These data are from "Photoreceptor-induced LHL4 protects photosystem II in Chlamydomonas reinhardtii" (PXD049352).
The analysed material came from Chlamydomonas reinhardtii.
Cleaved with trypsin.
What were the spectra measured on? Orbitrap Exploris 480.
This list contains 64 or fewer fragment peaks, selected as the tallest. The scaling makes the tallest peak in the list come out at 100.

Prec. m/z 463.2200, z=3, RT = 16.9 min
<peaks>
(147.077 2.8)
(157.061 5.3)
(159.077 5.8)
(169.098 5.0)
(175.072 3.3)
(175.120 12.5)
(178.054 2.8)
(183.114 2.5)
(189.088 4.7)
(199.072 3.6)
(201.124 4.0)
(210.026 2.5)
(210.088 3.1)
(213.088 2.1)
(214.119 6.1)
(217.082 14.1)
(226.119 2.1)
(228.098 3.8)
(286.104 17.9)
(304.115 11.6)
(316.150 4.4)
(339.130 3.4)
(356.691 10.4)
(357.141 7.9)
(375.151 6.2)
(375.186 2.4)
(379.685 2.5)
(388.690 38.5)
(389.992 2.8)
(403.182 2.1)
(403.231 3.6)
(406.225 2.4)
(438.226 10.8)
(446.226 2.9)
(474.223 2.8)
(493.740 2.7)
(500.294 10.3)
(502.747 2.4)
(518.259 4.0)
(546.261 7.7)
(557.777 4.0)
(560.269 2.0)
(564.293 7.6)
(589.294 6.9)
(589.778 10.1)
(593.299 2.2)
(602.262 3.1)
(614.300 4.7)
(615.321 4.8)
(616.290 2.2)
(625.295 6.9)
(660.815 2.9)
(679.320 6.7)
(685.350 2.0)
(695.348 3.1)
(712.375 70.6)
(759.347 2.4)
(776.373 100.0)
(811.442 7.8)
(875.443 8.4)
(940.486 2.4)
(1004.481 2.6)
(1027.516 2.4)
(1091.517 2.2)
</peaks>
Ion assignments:
175.120	y1
403.231	y3
474.223	y8^2+
518.259	y4
560.269	y10^2+
589.294	y5
Assignment: GAS[Dehydrated]ATADDKADVER
Match probability: 30%